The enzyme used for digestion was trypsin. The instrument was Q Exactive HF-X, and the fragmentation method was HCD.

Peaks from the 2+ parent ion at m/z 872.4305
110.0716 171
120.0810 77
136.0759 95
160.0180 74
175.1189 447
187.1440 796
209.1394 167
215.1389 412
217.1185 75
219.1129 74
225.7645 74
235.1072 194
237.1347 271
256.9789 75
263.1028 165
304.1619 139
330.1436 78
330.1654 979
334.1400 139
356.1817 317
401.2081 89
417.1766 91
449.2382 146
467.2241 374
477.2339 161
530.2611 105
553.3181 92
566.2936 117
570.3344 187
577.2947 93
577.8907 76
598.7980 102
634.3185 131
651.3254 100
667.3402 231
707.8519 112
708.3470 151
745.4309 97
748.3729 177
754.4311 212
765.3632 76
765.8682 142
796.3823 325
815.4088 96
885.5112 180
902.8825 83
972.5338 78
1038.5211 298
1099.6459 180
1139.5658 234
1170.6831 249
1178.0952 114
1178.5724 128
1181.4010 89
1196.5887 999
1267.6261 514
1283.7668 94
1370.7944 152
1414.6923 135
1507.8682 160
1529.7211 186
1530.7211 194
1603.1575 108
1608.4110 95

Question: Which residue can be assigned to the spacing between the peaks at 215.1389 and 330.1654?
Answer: The observed gap, 115.0265, agrees with the residue mass of aspartate (D), 115.0269.

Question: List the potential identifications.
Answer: TLDFAGTK(+114.04)ETVYER, probability 0.99

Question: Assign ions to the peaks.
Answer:
175.1189	y1
304.1619	y2
467.2241	y3
566.2936	y4
667.3402	y5
796.3823	y6
1038.5211	y7
1139.5658	y8
1196.5887	y9
598.7980	y9++
1267.6261	y10
634.3185	y10++
1414.6923	y11
707.8519	y11++
1529.7211	y12
765.3632	y12++
215.1389	b2
330.1654	b3
477.2339	b4
1178.5724	b10
530.2611	b5-H2O
187.1440	a2
449.2382	a4
219.1129	int FA
235.1072	int DF-CO
263.1028	int DF
334.1400	int DFA
120.0810	imm F
136.0759	imm Y
708.3470	y11++ isotope
1530.7211	y12 isotope

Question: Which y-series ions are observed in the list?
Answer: y1, y2, y3, y4, y5, y6, y7, y8, y9, y10, y11 and y12.

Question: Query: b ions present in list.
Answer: b2, b3, b4 and b10.